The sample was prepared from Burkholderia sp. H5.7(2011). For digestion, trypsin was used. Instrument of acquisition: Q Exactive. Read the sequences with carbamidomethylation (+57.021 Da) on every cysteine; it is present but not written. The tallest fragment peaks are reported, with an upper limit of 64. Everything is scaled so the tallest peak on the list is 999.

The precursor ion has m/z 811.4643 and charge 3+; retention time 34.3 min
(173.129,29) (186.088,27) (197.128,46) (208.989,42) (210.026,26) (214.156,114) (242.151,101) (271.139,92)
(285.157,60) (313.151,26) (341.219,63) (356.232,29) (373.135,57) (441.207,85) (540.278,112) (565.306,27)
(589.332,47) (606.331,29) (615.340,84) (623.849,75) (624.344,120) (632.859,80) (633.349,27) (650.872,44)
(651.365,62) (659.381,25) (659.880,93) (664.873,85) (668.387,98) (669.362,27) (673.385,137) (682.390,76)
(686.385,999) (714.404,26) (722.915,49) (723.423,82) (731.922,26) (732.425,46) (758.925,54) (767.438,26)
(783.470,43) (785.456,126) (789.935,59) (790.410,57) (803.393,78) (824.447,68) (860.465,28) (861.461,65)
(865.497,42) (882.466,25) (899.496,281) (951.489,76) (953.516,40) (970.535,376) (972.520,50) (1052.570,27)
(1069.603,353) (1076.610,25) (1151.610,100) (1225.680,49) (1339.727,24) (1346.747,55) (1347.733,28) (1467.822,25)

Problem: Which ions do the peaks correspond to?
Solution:
589.332,y5
686.385,y6
785.456,y7
899.496,y8
970.535,y9
1069.603,y10
1225.680,y12
1339.727,y13
242.151,b2
341.219,b3
565.306,b5
632.859,b12²⁺
682.390,b13²⁺
731.922,b14²⁺
767.438,b15²⁺
356.232,y3-H2O
669.362,y6-NH3
882.466,y8-NH3
953.516,y9-NH3
1052.570,y10-NH3
1076.610,b10-NH3
623.849,b12-H2O²⁺
624.344,b12-NH3²⁺
1346.747,b13-NH3
673.385,b13-H2O²⁺
722.915,b14-H2O²⁺
723.423,b14-NH3²⁺
758.925,b15-NH3²⁺
865.497,b17-NH3²⁺
214.156,a2
186.088,int. AN
197.128,int. VP
271.139,int. VNG
285.157,int. VAN
313.151,int. PSQ
441.207,int. PSQQ
540.278,int. PSQQV
732.425,b14²⁺+i

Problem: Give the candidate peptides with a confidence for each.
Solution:
1. QLVSHKSITVNGVVANVPSQQVK, near certain, 99%

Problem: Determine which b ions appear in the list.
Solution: b2, b3, b5, b12, b13, b14 and b15.

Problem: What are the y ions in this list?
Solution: y5, y6, y7, y8, y9, y10, y12 and y13.

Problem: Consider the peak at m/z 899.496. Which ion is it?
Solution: m/z 899.496 corresponds to y8, i.e. the last 8 residues (NVPSQQVK), charge 1+.

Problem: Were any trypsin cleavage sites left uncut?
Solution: The chain stayed uncut after K6, which makes 1.